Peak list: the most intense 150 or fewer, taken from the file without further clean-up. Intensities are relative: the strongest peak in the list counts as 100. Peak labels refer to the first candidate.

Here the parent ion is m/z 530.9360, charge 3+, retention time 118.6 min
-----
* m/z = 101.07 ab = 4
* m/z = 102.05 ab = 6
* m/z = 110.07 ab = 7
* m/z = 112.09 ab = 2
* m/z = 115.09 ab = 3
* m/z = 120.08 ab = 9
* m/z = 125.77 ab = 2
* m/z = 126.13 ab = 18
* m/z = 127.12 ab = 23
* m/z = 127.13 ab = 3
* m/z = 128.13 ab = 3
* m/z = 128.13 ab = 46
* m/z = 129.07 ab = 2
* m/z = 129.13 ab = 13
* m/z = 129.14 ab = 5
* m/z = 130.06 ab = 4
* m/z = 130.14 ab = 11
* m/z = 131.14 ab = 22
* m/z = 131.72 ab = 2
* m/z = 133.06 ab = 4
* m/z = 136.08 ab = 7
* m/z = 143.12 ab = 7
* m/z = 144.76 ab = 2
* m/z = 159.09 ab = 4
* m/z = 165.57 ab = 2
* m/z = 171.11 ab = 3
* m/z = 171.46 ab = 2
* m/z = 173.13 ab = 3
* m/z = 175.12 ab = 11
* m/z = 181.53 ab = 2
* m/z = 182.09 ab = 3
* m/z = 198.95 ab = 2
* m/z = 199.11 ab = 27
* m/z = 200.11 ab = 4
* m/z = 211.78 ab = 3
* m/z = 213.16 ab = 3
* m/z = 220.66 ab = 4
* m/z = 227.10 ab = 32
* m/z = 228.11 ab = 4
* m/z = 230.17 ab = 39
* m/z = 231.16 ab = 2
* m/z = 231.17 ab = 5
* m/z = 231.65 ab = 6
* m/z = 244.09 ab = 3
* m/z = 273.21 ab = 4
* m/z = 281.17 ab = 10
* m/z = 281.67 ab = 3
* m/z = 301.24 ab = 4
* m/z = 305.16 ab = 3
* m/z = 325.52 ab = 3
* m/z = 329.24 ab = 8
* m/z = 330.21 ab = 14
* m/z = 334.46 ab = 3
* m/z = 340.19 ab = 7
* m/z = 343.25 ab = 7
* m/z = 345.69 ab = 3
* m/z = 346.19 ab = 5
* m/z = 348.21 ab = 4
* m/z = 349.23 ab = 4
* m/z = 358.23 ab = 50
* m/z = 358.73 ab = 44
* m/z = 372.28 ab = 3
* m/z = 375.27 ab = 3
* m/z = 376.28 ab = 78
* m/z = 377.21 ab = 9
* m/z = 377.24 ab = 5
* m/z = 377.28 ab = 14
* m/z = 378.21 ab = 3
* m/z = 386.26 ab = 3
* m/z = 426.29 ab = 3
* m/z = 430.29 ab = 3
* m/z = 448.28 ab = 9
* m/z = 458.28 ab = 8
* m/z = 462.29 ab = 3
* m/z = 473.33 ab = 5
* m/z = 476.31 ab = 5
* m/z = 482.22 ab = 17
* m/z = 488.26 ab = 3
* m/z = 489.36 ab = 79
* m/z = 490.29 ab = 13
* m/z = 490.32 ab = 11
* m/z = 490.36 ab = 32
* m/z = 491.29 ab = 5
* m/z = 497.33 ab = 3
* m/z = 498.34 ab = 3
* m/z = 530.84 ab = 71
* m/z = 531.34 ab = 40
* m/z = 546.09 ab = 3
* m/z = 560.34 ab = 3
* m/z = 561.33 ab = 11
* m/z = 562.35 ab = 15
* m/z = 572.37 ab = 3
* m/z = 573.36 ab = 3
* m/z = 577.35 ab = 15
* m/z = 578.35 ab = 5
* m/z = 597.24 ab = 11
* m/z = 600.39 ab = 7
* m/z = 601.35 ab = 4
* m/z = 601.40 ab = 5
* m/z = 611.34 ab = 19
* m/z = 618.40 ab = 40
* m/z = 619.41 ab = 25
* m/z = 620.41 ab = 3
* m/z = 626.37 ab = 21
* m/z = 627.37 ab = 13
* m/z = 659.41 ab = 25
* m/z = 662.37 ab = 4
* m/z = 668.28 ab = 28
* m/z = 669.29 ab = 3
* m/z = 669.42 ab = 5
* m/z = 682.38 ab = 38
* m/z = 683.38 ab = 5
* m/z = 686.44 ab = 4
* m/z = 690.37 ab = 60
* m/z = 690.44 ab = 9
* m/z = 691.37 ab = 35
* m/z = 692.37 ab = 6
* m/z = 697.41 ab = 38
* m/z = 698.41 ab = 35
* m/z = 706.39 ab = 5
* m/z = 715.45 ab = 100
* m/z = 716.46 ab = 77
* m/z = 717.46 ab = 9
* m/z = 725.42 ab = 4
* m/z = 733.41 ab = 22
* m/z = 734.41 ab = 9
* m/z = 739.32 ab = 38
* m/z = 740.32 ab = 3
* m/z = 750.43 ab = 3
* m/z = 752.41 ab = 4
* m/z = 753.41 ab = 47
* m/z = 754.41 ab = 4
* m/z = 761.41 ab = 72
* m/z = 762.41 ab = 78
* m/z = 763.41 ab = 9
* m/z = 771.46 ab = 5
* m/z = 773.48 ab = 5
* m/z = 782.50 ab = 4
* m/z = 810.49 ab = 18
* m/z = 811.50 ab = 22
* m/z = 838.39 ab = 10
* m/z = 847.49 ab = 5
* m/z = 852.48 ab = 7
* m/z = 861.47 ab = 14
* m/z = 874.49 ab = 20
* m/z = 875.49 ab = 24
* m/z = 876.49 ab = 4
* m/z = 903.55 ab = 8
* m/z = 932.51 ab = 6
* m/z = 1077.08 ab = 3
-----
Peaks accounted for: y_1 +R at 175.12, y_3 +C[Carbamidomethyl]F at 482.22, y_4 +D at 597.24, y_5 +A at 668.28, y_6 +A at 739.32, y_7 +V at 838.39, b_2 +[TMT6plex]-AF at 448.28, b_3 +Y at 611.34, b_4 +A at 682.38, b_5 +A at 753.41, b_6 +V at 852.48, y_2-NH3 at 305.16, a_1 at 273.21, a_5 at 725.42, R-NH3 immonium at 112.09, F immonium at 120.08, Y immonium at 136.08, intact tag at 230.17, reporter at 126.13, reporter at 127.12, reporter at 127.13, reporter at 128.13, reporter at 128.13, reporter at 129.13, reporter at 129.14, reporter at 130.14, reporter at 131.14, intact tag iso1 at 231.17, y_5 iso1 at 669.29, b_4 iso1 at 683.38, y_6 iso1 at 740.32, b_5 iso1 at 754.41
Best hit: [TMT6plex]-AFYAAVAADC[Carbamidomethyl]FR
Posterior probability: 98%
Molecular formula: C70[13C]4H108N17[15N]O19S
Calculated monoisotopic mass: 1589.7863 Da
Error: -0.1 ppm
Backbone bonds with an ion: 9 of 11
From protein: Solute carrier family 12 member 1 (SLC12A1, A0ABI7XXG8)
Observed mass: 1589.786 Da
Stretches of unproven order: A1-F2, C10-F11
Apparently also in the isolation window: [TMT6plex]-M[Oxidation]IAEALPELK[TMT6plex], 3+, precursor 530.32. Ions: y_1 at 376.28, y_2 at 489.36, b_2 at 490.29, b_3 at 561.33, y_3 at 618.40, b_4 at 690.37, y_4 at 715.45, b_5 at 761.41, b_6 at 874.49

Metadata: The sample is from Felis catus. The sample: material: kidney medulla. Protein cleavage by trypsin. Analysis was carried out on Orbitrap Fusion Lumos.